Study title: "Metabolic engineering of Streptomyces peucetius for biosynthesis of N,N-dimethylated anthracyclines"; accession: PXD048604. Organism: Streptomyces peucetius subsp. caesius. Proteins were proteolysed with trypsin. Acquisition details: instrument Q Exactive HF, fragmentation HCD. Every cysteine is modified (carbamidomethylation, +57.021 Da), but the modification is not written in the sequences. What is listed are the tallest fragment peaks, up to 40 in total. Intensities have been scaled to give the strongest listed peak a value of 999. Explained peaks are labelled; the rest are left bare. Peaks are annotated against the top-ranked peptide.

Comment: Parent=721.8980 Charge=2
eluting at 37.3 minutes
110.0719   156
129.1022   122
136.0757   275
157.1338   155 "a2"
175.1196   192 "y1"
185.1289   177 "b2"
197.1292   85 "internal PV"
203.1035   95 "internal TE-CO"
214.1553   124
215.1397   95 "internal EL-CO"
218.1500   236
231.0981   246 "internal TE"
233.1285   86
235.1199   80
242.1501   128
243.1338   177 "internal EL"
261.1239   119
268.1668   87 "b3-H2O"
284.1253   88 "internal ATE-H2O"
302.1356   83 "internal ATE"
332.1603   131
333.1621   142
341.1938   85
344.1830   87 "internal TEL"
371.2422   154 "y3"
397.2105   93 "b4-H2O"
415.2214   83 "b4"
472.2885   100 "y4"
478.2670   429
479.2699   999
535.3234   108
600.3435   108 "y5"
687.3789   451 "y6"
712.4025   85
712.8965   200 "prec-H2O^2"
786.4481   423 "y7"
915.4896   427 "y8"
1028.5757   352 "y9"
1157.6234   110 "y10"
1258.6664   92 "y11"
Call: IATELEVSQTPVR
Est. probability: 99%
Other possibilities: none
Theoretical neutral mass: 1441.7777 Da
Explained intensity: 56%
Backbone bonds with an ion: 10 of 12
Protein match: GntR family transcriptional regulator (OGH68_09595, A0ABY6I414)
Protein positions: 37-49
Protein's organism: Streptomyces peucetius
Observed mass: 1441.781 Da
Order not shown by the fragments: I1-A2, P11-V12